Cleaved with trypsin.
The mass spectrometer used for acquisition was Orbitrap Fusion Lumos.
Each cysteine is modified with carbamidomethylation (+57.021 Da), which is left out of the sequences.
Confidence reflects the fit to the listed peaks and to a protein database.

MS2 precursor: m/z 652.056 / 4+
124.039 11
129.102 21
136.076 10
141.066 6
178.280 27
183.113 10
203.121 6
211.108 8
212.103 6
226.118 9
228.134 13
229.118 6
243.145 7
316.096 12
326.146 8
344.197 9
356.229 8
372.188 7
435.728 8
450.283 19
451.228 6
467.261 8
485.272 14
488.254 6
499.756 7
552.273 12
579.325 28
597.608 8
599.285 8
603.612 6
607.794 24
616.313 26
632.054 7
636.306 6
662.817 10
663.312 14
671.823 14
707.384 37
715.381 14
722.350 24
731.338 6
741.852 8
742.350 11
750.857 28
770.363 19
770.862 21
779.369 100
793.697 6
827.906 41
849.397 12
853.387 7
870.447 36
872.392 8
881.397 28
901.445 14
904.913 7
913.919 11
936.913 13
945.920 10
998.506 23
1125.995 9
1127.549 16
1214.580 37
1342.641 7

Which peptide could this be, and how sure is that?
LNKEMVEGM[Oxidation]GGTQSEQYQEFRK
Confidence: 99%

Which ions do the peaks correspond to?
779.369 = y13++; 1214.580 = y9; 707.384 = y5; 870.447 = y6; 750.857 = y12++; 881.397 = y15++; 579.325 = y4; 616.313 = b5; 722.350 = y11++; 607.794 = y9++; 998.506 = y7; 770.862 = y13-NH3++; 129.102 = y1-H2O; 770.363 = y13-H2O++; 450.283 = y3; 1127.549 = y8; 715.381 = b6; 663.312 = y10-NH3++; 671.823 = y10++; 901.445 = b8; 485.272 = b4; 228.134 = b2; 936.913 = y16-H2O++; 849.397 = y15-CH4SO++; 913.919 = y16-CH4SO++; 742.350 = y12-NH3++; 136.076 = imm Y; 945.920 = y16++; 662.817 = y10-H2O++; 211.108 = b2-NH3; 741.852 = y12-H2O++; 467.261 = b4-H2O; 872.392 = y15-H2O++; 356.229 = b3; 435.728 = y6++; 599.285 = b5-NH3; 499.756 = y7++; 243.145 = int NK; 1342.641 = y10; 372.188 = int NKE; 229.118 = int VE; 488.254 = int KEMV; 451.228 = b8++